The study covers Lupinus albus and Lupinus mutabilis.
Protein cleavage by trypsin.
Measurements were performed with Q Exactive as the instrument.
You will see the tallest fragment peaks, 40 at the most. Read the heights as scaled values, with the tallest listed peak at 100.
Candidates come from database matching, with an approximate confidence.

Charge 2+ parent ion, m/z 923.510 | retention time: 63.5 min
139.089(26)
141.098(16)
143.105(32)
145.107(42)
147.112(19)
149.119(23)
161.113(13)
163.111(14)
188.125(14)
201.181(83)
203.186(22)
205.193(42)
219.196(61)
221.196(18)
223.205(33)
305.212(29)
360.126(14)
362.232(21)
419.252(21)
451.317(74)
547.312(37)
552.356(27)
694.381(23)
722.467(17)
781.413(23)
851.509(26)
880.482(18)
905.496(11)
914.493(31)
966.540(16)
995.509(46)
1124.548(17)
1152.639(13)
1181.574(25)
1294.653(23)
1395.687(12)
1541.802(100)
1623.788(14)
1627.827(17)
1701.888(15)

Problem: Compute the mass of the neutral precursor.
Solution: The value is 1845.005 Da, the product of (m/z − 1.00728) and 2.

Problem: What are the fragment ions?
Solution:
451.317,y1
722.467,y4
851.509,y5
966.540,y6
1152.639,y8
362.232,b1
419.252,b2
547.312,b3
694.381,b4
781.413,b5
880.482,b6
995.509,b7
1124.548,b8
1181.574,b9
1294.653,b10
1395.687,b11
914.493,parent-H2O 2+
305.212,intact tag

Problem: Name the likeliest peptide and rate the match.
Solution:
1. [iTRAQ8plex]-GGQFSVDEGITK[iTRAQ8plex]: almost certain

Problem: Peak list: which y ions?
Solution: y1, y4, y5, y6 and y8.

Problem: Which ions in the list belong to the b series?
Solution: b1, b2, b3, b4, b5, b6, b7, b8, b9, b10 and b11.

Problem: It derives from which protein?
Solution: Putative glycoside hydrolase family 18, catalytic domain, glycoside hydrolase superfamily (Lalb_Chr13g0301101, A0A6A4PJN2, Lupinus albus), residues 228 to 239 (shared; other genes: 1).

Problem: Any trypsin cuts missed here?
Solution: Missed cleavages: none.